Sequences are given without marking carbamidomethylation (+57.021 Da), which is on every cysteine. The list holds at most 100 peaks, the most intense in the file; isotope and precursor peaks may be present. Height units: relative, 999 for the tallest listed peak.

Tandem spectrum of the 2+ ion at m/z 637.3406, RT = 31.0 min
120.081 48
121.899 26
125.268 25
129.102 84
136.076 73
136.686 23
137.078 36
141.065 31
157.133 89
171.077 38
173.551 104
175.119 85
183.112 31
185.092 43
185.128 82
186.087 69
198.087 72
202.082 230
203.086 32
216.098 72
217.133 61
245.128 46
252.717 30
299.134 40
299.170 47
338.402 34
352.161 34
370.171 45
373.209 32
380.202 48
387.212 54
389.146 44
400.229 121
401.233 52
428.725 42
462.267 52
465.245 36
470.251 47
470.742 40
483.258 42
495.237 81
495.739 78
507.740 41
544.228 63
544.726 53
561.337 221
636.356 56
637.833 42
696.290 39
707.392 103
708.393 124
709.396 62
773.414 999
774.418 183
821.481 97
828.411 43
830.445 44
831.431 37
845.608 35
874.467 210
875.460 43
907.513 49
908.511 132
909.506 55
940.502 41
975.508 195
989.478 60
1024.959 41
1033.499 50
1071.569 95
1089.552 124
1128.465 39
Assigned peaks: 157.133 = a2, 175.119 = y1, 185.128 = b2, 186.087 = int AN, 198.087 = int NT-H2O, 216.098 = int NT, 245.128 = y2-NH3, 299.170 = b3, 387.212 = y7++, 428.725 = y8-H2O++, 462.267 = y4, 483.258 = b5-H2O, 561.337 = y5, 773.414 = y7, 774.418 = y7 isotope, 874.467 = y8, 975.508 = y9, 1089.552 = y10
Interpretation: LANTTPDVSLSR, 99%
Share of listed intensity explained: 47% | Bond coverage: 7 of 11 | Observed mass: 1272.667 Da | Residues the ladder does not order: L1-A2, P6-D7, S9-S11

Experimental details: Protease: trypsin. The instrument was Orbitrap Fusion.